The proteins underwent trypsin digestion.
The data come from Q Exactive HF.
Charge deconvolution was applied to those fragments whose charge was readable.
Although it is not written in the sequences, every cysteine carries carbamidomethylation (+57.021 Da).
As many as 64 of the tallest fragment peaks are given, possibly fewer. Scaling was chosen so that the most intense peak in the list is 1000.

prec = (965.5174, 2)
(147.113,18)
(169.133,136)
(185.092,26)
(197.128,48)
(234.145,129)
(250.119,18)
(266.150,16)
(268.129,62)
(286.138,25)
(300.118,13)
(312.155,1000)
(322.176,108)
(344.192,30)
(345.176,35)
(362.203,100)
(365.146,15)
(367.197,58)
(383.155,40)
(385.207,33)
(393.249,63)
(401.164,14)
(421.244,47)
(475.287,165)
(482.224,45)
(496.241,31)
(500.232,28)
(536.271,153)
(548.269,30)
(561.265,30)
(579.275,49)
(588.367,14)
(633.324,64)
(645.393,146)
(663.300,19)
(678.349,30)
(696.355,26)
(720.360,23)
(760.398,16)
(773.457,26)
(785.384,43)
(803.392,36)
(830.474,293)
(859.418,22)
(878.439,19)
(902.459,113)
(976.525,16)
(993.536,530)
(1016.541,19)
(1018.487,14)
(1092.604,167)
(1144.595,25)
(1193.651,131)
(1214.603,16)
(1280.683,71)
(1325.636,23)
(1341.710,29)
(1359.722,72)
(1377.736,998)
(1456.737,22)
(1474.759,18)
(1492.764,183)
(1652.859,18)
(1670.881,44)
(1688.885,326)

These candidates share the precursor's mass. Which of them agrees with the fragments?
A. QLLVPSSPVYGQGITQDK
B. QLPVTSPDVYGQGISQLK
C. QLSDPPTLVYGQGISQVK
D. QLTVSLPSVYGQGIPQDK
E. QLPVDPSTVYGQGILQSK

(E)
The number of matched b and y ions is 2 for A, 11 for B, 2 for C, 2 for D and 15 for E.

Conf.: very strong, 99%
Peak assignments: 312.155 -> int PVD | 1377.736 -> y13 | 993.536 -> y9 | 1688.885 -> y16 | 830.474 -> y8 | 1492.764 -> y14 | 1092.604 -> y10 | 475.287 -> y4 | 536.271 -> b5-NH3 | 645.393 -> y6 | 169.133 -> int PV-CO | 1193.651 -> y11 | 234.145 -> y2 | 322.176 -> b3-NH3 | 362.203 -> y3 | 1359.722 -> y13-H2O | 1280.683 -> y12 | 633.324 -> b6-NH3 | 268.129 -> int PST-H2O | 197.128 -> int PV | 421.244 -> b4-NH3 | 1670.881 -> y16-H2O | 345.176 -> y3-NH3 | 385.207 -> int PSTV | 496.241 -> int PVDPS | 344.192 -> y3-H2O | 548.269 -> int PSTVY | 773.457 -> y7 | 185.092 -> int PS | 286.138 -> int PST | 720.360 -> b7-NH3 | 1325.636 -> b13-NH3 | 147.113 -> y1 | 1474.759 -> y14-H2O | 401.164 -> int DPST | 588.367 -> y5 | 300.118 -> int DPS